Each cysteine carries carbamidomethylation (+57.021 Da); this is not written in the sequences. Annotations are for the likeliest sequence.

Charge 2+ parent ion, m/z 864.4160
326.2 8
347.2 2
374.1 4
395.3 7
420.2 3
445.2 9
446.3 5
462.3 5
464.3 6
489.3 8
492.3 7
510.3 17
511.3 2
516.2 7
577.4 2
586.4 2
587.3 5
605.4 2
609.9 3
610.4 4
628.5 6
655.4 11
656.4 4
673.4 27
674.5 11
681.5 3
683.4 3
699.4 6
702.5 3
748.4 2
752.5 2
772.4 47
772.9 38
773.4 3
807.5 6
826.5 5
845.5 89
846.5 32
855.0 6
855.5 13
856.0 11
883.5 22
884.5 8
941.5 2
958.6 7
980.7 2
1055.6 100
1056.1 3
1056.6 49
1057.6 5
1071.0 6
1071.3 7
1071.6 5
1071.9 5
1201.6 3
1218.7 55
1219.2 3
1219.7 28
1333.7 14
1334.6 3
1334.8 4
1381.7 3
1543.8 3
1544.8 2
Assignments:
347.2 y3 +ATR
462.3 y4 +D
577.4 y5 +D
748.4 y7 +GN
845.5 y8 +P
958.6 y9 +I
1055.6 y10 +P
1218.7 y11 +Y
609.9 y11^2
1333.7 y12 +D
1543.8 y14 +PI
772.4 y14^2
395.3 b4
510.3 b5 +D
673.4 b6 +Y
883.5 b8 +PI
980.7 b9 +P
1381.7 b13
445.2 y4-NH3
941.5 y9-NH3
1201.6 y11-NH3
492.3 b5-H2O
655.4 b6-H2O
752.5 b7-H2O
855.5 p-H2O^2
511.3 b5 isotope
674.5 b6 isotope
846.5 y8 isotope
884.5 b8 isotope
1334.6 y12 isotope
1544.8 y14 isotope
Top hit: PSPIDYPIPGNDDATR (confidence 99%)
Calculated monoisotopic mass: 1726.8162 Da
Error: +0.7 ppm
Bonds covered: 10 of 15
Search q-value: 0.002
Protein's organism: Acidithiobacillus caldus
Observed mass: 1726.817 Da
Specificity: one end was not made by the enzyme

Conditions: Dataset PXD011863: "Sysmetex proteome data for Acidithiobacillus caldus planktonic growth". The sample is from Acidithiobacillus caldus. Recorded for this sample: material: planktonic cells. Digestion was done with trypsin. Instrument: LTQ Orbitrap Elite. The fragment scans are low resolution (about ±0.5 m/z).